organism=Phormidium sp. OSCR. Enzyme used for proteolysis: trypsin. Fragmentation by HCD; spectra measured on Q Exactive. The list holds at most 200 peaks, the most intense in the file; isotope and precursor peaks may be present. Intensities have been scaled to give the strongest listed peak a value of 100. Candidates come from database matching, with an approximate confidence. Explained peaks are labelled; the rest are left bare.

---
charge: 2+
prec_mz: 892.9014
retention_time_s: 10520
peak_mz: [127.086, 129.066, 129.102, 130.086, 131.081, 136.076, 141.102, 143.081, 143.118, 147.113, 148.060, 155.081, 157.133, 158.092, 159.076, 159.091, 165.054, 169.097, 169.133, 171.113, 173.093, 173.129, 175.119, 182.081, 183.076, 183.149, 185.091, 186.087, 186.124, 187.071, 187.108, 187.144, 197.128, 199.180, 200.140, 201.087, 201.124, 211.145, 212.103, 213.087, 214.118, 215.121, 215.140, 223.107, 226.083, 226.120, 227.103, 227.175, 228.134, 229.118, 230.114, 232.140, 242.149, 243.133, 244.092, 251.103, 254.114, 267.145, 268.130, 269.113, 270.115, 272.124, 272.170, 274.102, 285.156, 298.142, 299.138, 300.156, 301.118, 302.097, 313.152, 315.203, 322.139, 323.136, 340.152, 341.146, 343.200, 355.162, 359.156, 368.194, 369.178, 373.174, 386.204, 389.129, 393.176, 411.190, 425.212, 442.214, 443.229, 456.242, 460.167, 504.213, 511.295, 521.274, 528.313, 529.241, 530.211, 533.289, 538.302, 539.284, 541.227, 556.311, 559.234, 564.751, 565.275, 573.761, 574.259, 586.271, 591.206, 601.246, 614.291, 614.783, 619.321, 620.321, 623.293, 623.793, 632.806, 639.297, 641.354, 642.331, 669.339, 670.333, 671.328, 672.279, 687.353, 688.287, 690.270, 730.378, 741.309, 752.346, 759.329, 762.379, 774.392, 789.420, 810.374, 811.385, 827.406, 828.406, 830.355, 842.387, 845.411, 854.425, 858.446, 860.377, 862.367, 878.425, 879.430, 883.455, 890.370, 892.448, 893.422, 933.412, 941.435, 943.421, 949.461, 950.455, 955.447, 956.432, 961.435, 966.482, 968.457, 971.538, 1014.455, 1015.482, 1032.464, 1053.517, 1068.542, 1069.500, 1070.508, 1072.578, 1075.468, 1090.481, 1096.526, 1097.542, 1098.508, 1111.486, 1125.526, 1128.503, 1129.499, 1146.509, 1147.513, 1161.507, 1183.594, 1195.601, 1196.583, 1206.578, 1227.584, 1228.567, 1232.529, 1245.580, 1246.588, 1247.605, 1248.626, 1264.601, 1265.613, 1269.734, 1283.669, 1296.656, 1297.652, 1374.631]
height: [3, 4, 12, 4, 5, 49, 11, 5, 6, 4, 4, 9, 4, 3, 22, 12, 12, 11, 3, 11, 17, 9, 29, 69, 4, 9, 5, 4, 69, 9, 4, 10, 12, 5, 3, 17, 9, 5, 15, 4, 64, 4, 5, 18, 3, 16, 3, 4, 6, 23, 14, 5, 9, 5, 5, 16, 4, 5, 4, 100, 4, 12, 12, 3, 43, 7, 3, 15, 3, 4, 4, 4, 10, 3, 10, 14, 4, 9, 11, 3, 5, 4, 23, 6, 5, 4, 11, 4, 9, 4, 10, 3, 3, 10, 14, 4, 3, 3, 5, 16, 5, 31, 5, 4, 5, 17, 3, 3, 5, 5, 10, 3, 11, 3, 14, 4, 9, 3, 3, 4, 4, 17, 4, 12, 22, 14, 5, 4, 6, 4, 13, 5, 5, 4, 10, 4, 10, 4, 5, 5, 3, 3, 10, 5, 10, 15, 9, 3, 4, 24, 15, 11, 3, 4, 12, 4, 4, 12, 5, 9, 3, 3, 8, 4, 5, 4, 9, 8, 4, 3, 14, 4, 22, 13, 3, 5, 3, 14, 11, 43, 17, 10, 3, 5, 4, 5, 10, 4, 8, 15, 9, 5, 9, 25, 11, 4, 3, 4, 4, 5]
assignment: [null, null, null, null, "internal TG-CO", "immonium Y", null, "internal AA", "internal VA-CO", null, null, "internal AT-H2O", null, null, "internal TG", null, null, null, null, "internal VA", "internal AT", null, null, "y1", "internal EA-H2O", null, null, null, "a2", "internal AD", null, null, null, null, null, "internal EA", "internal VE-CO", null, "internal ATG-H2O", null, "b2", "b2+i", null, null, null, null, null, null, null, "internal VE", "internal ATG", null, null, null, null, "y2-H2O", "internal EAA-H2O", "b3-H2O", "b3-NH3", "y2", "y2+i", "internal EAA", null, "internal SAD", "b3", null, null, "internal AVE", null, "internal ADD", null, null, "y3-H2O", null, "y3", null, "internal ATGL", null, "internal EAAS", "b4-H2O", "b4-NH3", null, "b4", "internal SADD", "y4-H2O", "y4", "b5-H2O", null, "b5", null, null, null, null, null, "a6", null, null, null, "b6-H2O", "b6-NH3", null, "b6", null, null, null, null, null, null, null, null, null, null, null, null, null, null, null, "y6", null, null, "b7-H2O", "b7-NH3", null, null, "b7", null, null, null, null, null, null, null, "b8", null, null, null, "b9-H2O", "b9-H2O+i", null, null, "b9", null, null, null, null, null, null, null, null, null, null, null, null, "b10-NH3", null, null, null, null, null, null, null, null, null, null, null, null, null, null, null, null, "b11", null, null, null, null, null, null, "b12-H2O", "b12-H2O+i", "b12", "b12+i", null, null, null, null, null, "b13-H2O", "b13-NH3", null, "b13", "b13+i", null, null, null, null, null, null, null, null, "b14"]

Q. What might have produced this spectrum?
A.
* NVATGLMSADDAVEAASY, 0.99